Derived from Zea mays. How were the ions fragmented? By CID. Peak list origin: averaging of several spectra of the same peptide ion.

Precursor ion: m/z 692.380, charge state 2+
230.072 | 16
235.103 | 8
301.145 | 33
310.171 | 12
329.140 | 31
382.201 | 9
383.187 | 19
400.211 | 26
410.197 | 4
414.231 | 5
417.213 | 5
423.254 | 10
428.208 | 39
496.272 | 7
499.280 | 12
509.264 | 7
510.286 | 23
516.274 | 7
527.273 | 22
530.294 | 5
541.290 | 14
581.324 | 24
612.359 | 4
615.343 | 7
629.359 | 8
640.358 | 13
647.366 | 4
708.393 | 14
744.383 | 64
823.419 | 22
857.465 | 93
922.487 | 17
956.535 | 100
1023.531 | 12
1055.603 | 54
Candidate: GGDVVVLYASIYK
Confidence in the match: very strong, 99%
Other possibilities: -
Theoretical neutral mass: 1382.7446 Da | Cleavages seen: 9 of 12 | Order not fixed by the main ion series: G1-D3, Y12-K13
Peak assignments:
230.072  b3
235.103  int. YA
301.145  a4
310.171  y2
329.140  b4
400.211  a5
410.197  b5-H2O
423.254  y3
428.208  b5
499.280  a6
509.264  b6-H2O
510.286  y4
527.273  b6
581.324  y5
612.359  a7
640.358  b7
744.383  y6
857.465  y7
956.535  y8
1055.603  y9